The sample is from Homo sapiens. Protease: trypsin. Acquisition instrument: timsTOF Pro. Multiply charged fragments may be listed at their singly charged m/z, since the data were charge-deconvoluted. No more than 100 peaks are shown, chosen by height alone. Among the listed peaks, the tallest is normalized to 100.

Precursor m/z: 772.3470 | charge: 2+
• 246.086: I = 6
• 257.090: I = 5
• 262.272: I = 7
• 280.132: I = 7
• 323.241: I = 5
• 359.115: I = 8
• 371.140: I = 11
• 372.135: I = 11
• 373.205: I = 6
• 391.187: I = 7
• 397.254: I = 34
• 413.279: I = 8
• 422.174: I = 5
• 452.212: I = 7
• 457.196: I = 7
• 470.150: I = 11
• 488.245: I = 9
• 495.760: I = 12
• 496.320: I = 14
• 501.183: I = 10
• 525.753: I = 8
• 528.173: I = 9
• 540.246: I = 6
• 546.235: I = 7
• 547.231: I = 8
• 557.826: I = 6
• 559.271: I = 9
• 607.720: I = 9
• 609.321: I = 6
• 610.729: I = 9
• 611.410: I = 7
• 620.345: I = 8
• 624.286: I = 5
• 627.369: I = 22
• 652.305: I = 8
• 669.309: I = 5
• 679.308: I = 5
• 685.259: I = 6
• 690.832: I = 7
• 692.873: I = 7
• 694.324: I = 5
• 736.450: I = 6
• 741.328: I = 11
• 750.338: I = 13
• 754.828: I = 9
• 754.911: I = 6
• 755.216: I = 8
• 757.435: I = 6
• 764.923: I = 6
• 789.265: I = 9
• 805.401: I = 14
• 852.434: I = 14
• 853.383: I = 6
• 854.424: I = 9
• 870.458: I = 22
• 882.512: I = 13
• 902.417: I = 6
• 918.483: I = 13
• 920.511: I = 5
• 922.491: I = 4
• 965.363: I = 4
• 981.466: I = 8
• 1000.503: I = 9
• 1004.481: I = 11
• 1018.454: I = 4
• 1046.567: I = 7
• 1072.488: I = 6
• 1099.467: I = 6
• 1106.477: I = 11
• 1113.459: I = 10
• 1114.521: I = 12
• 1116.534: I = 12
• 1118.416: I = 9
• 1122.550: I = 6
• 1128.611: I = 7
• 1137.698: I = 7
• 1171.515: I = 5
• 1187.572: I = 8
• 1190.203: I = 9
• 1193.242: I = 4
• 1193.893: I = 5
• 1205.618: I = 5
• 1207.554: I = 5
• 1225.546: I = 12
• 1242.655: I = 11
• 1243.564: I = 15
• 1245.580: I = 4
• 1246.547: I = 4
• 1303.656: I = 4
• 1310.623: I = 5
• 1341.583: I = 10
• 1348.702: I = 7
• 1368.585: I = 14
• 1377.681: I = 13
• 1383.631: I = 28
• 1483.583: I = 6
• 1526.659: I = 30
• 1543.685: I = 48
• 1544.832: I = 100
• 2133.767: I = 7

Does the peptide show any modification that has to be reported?
No, there is none to report.

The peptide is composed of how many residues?
Its length is 12 residues.

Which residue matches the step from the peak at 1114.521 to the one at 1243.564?
It works out to 129.043, which fits glutamate (E) (residue mass 129.043).

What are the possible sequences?
1) WNEDEDQMVHLK - 0.99

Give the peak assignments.
y3+	397.25
y4+	496.32
y5+	627.37
y7+	870.46
y9+	1114.52
y10+	1243.56
y11++	679.31
b6+	789.27
y7-H2O+	852.43
y8-H2O+	981.47
y10-H2O+	1225.55
b4-NH3+	528.17
precursor+	1543.69

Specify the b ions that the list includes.
b6.

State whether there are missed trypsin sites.
Missed cleavages: none.

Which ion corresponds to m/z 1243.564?
The identity of the m/z 1243.564 peak is y10+: the last 10 residues (EDEDQMVHLK), charge 1+.